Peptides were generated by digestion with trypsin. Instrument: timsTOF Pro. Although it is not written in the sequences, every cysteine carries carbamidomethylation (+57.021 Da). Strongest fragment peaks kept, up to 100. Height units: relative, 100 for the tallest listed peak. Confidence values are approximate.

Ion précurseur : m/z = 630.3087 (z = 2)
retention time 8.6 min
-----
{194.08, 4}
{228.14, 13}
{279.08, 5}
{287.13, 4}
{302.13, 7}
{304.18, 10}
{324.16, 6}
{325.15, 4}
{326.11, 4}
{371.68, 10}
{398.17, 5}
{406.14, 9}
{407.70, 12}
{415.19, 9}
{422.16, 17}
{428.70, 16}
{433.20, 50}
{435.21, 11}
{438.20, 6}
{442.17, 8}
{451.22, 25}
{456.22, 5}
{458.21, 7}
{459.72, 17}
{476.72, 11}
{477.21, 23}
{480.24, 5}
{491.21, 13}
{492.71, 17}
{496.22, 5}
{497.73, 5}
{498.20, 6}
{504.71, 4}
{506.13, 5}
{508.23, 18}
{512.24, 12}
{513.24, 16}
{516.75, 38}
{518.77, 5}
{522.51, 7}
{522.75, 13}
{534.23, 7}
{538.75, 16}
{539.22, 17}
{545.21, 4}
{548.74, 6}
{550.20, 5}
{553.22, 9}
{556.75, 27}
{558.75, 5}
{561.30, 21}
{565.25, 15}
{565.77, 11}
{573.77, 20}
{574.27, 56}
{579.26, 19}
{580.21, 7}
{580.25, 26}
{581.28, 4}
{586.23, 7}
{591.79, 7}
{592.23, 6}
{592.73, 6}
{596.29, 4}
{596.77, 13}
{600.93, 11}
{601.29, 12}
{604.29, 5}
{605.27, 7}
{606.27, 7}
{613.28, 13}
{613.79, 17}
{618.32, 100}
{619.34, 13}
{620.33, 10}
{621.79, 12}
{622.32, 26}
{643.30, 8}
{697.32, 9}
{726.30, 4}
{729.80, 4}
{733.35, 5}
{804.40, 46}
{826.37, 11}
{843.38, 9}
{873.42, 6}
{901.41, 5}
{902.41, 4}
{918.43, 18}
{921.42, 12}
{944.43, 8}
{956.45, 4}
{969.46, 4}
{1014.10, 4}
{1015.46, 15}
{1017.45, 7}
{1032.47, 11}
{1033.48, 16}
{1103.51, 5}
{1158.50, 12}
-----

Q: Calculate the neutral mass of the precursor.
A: Evaluating 2 × (m/z − 1.00728) gives 1258.603 Da.

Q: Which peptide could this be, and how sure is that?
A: LNNNWGKEER
P(correct): 99%
Could also be: -

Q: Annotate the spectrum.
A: 433.20 y3 | 561.30 y4 | 618.32 y5 | 804.40 y6 | 918.43 y7 | 459.72 y7²⁺ | 1032.47 y8 | 516.75 y8²⁺ | 573.77 y9²⁺ | 228.14 b2 | 456.22 b4 | 956.45 b8 | 287.13 y2-NH3 | 415.19 y3-H2O | 601.29 y5-NH3 | 901.41 y7-NH3 | 451.22 y7-NH3²⁺ | 1015.46 y8-NH3 | 508.23 y8-NH3²⁺ | 565.25 y9-NH3²⁺ | 324.16 b3-H2O | 325.15 b3-NH3 | 438.20 b4-H2O | 621.79 prec-NH3²⁺

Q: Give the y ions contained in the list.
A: y3, y4, y5, y6, y7, y8 and y9.

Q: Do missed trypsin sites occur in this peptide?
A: 1 left uncut: after K7.